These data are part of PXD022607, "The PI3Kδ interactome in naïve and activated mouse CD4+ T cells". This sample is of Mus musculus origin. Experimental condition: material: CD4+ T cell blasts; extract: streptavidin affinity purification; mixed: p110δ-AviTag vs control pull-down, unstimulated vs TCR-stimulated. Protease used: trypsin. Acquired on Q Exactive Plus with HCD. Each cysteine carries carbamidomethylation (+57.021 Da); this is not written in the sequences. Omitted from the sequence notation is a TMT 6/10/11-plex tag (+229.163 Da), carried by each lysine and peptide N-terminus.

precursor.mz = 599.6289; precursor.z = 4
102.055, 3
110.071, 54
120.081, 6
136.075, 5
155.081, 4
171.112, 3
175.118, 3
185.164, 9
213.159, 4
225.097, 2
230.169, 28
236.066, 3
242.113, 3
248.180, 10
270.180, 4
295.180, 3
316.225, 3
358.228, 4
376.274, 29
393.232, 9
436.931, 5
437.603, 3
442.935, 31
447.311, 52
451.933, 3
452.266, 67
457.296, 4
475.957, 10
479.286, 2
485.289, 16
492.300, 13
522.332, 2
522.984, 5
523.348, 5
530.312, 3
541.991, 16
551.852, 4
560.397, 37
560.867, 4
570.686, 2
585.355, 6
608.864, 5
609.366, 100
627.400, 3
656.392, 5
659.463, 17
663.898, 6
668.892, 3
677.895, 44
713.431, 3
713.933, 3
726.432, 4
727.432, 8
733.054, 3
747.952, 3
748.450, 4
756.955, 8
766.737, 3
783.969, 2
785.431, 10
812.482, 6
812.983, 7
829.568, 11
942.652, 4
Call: YVPVKGDHVIGIVIAK (prob. 0.99)
Mass error: -4.4 ppm | Intensity explained: 76% | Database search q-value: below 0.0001 | Residues whose order the peaks leave open: P3-G6
Peaks accounted for: 376.274 = y1; 447.311 = y2; 560.397 = y3; 659.463 = y4; 829.568 = y6; 942.652 = y7; 393.232 = b1; 492.300 = b2; 551.852 = b6^2+; 609.366 = b7^2+; 677.895 = b8^2+; 452.266 = b8^3+; 727.432 = b9^2+; 485.289 = b9^3+; 783.969 = b10^2+; 522.984 = b10^3+; 812.482 = b11^2+; 541.991 = b11^3+; 668.892 = b8-H2O^2+; 171.112 = int. IG; 185.164 = int. VI-CO; 213.159 = int. VI; 270.180 = int. VIG; 530.312 = int. KGD; 726.432 = int. PVKGD; 110.071 = H immonium; 136.075 = Y immonium; 230.169 = intact tag; 812.983 = b11^2+ isotope